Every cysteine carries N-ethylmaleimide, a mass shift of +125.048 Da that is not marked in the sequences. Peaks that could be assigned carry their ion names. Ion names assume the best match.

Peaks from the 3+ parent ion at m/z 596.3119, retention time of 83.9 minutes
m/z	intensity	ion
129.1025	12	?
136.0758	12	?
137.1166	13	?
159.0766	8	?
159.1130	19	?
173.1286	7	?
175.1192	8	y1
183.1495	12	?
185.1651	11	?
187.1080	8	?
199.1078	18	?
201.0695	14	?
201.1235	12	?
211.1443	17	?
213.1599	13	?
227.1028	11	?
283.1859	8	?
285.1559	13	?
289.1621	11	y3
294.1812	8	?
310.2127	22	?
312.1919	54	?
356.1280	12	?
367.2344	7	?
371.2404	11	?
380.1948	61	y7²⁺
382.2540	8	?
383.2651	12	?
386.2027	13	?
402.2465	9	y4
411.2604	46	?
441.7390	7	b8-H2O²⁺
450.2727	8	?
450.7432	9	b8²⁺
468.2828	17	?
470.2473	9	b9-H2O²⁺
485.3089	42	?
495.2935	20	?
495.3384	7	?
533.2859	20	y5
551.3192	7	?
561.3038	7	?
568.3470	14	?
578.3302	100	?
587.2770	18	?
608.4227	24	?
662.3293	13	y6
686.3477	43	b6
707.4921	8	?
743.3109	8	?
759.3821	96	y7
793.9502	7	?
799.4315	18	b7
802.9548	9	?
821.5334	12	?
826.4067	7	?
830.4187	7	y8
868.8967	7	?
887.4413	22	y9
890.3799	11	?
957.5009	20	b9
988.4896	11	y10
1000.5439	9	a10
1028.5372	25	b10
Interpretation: VRDVSEITGAPEMLGGR
Confidence in the match: firm
Modifications: none | Elemental formula: C74H127N23O26S | Precursor error: +5.3 ppm | Explained intensity: 35% | Cleavages seen: 10 of 16 | Species: Drosophila melanogaster | Neutral mass: 1785.914 Da

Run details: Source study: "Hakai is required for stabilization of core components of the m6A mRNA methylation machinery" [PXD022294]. Species: Drosophila melanogaster. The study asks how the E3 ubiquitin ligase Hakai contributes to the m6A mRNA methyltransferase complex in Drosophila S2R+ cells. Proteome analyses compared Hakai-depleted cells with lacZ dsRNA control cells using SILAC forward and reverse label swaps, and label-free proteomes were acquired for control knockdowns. The sample: strain: S2R+; material: cells; silac mix: Hakai knockdown (heavy) vs lacZ control knockdown (light), forward. The peptides come from proteins digested with trypsin. The spectra come from Q Exactive Plus, and fragmentation was by HCD.